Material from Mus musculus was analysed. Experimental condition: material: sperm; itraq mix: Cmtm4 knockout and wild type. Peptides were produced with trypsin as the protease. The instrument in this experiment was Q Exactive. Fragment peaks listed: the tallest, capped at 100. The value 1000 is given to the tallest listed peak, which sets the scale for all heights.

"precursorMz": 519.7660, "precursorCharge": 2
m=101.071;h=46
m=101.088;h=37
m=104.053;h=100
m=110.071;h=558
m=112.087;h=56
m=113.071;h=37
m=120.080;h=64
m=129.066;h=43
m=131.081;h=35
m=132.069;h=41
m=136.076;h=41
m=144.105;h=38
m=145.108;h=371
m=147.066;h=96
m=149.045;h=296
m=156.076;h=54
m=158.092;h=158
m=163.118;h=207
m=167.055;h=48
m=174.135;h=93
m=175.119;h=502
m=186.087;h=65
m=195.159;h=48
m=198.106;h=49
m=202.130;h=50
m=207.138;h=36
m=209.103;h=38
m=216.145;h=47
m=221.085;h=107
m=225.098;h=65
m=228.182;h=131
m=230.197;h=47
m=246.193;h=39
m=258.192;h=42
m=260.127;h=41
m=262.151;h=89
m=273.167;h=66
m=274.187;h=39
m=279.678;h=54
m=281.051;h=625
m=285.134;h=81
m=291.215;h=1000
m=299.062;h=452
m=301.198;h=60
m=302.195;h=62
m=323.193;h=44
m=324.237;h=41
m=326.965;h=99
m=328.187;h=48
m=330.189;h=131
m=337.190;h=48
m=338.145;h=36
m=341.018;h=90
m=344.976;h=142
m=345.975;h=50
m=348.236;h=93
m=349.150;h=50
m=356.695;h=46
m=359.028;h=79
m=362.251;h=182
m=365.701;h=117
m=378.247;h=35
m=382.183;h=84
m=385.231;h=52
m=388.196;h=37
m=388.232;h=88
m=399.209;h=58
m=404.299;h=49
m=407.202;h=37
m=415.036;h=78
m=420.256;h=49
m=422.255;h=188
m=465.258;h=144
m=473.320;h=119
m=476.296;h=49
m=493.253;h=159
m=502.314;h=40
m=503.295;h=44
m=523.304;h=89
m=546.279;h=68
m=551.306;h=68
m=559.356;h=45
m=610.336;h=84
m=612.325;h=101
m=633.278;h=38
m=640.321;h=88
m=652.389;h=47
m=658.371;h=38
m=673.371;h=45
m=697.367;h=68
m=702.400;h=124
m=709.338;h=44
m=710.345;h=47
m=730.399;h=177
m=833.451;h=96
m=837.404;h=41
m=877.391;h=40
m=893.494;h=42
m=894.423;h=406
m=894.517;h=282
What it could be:
  [+144.1021]-GQYFHSR [firm]
Theoretical neutral mass: 1037.5165 Da
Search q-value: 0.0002
Protein: Dimethylaniline monooxygenase [N-oxide-forming] 2 (Fmo2, Q8K2I3)
Precursor neutral mass: 1037.517 Da
Order not fixed by the main ion series: none
Matched peaks: 110.07 H immonium | 175.12 y1 | 145.11 whole tag | 493.25 b3 | 158.09 y1-NH3 | 465.26 a3 | 330.19 b2 | 612.33 a4 | 174.14 a1 | 262.15 y2 | 640.32 b4 | 382.18 y3-NH3 | 546.28 y4 | 120.08 F immonium | 302.20 a2 | 399.21 y3 | 112.09 R-NH3 immonium | 202.13 b1 | 101.07 Q immonium | 709.34 y5 | 837.40 y6 | 136.08 Y immonium